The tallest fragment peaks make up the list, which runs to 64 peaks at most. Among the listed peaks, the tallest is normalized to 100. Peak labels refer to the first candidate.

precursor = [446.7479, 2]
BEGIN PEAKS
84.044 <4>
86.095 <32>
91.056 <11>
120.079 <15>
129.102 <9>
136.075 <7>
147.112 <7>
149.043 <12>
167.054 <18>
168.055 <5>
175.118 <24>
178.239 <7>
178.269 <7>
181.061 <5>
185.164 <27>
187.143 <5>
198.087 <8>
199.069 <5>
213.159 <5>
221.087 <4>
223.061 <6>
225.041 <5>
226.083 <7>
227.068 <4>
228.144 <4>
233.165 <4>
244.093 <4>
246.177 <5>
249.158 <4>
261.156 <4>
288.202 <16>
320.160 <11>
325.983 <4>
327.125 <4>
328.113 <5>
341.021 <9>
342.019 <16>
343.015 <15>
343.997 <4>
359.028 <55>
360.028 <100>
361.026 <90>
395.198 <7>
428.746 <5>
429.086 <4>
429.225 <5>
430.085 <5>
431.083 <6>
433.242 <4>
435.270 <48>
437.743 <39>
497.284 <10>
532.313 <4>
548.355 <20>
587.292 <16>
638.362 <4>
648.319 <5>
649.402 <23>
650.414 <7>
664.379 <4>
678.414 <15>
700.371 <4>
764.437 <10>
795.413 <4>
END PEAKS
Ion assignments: 175.12 -> y1+, 288.20 -> y2+, 435.27 -> y3+, 548.36 -> y4+, 649.40 -> y5+, 764.44 -> y6+, 244.09 -> b2+, 226.08 -> b2-H2O+, 227.07 -> b2-NH3+, 327.13 -> b3-H2O+, 328.11 -> b3-NH3+, 700.37 -> b6-H2O+, 437.74 -> precursor-H2O++, 84.04 -> imm(Q-NH3), 86.10 -> imm(L/I), 120.08 -> imm(F)
Peptide candidates:
  QDTLFLR (confidence 0.99)
Chemical formula: C40H65N11O12 | Theoretical neutral mass: 891.4814 Da | Precursor error: -0.2 ppm | Matched intensity: 31% | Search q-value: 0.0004 | Measured neutral mass: 891.481 Da | Residues whose order the peaks leave open: none

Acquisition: Yeast (Saccharomyces cerevisiae) strains expressing HA-tagged Tom40 or a Tom40-18 variant were compared with a pdr5-deletion strain carrying the empty p426-ADH vector, four replicates each. The design likely probes proteins associated with the mitochondrial outer membrane translocase Tom40. Proteolysis: trypsin. The fragmentation method was HCD.